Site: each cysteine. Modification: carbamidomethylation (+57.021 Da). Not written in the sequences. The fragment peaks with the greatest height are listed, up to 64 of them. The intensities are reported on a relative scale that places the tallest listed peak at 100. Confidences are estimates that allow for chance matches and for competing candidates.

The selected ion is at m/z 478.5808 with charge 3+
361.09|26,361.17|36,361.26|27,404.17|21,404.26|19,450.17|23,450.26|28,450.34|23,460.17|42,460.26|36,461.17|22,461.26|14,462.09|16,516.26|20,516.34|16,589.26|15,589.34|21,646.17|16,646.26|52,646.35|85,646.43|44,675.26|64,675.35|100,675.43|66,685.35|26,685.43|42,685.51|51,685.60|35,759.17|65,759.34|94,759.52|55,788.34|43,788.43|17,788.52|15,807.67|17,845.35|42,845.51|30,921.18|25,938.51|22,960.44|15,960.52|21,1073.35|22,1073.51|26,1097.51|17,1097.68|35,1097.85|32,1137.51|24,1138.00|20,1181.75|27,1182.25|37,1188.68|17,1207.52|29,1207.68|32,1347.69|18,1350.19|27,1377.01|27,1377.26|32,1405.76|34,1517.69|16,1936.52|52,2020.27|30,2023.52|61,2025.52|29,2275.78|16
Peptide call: AEVEFVLGDIEGR (prob. 0.90)
PTMs: none; Formula: C63H100N16O22; Intensity explained: 22%; Measured neutral mass: 1432.721 Da; Order taken from the database: A1-V6, E11-R13
Fragment annotation: 361.17 [y3], 589.34 [y5], 646.35 [y6], 759.34 [y7], 675.35 [b6], 788.34 [b7], 845.35 [b8], 960.52 [b9], 1073.51 [b10]

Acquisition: Organisms in this study: Mycoplasmoides genitalium G37 and Mycoplasma mycoides subsp. capri str. GM12. The study tests whether the surface protein hexosylation system, which uses hexoses cleaved from exogenous oligosaccharides, is conserved in minimal-genome mycoplasmas, including the synthetic minimal bacterium JCVI-Syn3A. Membrane-enriched proteins were digested and analysed by LC-MS/MS to find hexosylated peptides and sites. The sample: strain: JCVI-Syn3A; material: membrane-enriched cell fraction; genotype: synthetic minimal genome; medium: SP4 medium with 3 mg/mL maltose; time: stationary phase; extract: trypsin/Lys-C digest, C18 cleanup. Enzymatic digestion was performed using trypsin. Instrument = LTQ Orbitrap Velos Pro. Fragment m/z values are accurate only to about 0.5.